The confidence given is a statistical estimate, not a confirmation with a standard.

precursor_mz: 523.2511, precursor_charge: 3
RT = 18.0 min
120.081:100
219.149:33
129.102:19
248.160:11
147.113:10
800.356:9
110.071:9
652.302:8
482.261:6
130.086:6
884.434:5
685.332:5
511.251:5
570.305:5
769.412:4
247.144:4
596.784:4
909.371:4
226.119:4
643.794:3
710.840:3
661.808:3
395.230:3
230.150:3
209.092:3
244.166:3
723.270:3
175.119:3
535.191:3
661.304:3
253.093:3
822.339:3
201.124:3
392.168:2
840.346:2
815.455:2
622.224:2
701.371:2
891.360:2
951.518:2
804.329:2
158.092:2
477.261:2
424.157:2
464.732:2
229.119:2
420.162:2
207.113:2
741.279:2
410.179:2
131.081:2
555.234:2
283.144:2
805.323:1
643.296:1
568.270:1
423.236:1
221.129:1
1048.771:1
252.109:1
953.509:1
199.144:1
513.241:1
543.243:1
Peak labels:
- 147.113: y1 +K
- 248.160: y2 +T
- 395.230: y3 +F
- 482.261: y4 +S
- 769.412: y7 +STV
- 884.434: y8 +D
- 511.251: y9++ +H
- 568.270: y10++ +N
- 596.784: y11++ +G
- 661.304: y12++ +E
- 710.840: y13++ +V
- 247.144: b2 +FV
- 129.102: y1-H2O
- 130.086: y1-NH3
- 230.150: y2-H2O
- 652.302: y12-H2O++
- 219.149: a2
- 201.124: int TV
- 229.119: int VE
- 252.109: int NH
- 253.093: int HD
- 424.157: int GNHD
- 110.071: imm H
- 120.081: imm F
- 661.808: y12++ 13C
Top candidate: FVEGNHDSTVSFTK [99%]
PTMs: none | Elemental formula: C69H102N18O24 | Calculated mass: 1566.7314 Da | Error: +0.0 ppm | Matched intensity: 73% | Bonds covered: 11 of 13

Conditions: Proteolysis: trypsin. Run on Q Exactive.